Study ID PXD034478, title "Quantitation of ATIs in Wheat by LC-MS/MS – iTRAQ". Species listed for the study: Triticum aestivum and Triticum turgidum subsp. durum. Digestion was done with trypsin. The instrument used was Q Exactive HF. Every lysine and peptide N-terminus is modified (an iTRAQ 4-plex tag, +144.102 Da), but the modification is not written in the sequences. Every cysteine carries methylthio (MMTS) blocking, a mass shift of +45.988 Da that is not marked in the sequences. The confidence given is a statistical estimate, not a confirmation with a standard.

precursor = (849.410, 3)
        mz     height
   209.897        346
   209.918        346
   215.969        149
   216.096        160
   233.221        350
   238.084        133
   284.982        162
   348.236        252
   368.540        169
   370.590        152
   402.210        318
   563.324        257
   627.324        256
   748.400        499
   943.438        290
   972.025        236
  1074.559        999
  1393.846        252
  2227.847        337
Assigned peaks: 348.236: y2 +GK; 563.324: y4 +SQ; 748.400: y6 +GQ; 1074.559: y9 +PQT; 402.210: b2 +EQ; 627.324: b4 +PQ; 943.438: b7 +MGQ; 216.096: int. QS
Top candidate: EQPQMGQSQGEQPQTGQSQGK
Estimated confidence: probable
Other candidates: none
Modifications: only the fixed ones | Elemental formula: C97[13C]6H168N32[15N]2O39S | Matched intensity: 54% | Bond coverage: 7 of 20